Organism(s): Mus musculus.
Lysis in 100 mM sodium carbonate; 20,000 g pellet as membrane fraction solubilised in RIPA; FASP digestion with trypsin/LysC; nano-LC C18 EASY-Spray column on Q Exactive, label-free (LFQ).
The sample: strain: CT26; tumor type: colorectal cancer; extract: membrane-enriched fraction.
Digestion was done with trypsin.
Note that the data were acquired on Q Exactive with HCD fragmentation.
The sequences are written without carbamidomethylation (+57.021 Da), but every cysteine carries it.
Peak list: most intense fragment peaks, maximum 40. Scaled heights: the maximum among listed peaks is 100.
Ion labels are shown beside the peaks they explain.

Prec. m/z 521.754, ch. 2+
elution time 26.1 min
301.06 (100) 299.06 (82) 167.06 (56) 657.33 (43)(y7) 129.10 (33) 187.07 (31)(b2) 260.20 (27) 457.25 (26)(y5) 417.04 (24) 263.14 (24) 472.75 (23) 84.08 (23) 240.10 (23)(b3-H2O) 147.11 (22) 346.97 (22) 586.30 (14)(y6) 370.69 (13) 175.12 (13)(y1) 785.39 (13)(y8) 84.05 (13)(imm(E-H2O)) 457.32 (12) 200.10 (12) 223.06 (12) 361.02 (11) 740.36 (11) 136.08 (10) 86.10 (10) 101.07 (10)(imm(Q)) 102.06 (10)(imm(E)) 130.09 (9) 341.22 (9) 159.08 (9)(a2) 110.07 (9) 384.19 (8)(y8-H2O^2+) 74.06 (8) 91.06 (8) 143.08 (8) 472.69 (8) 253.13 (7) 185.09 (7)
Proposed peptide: DAAQAEGGPAR
Confidence in the match: 0.90
Not ruled out: none close
PTMs: none
Chemical formula: C41H67N15O17
Taxon: Mus musculus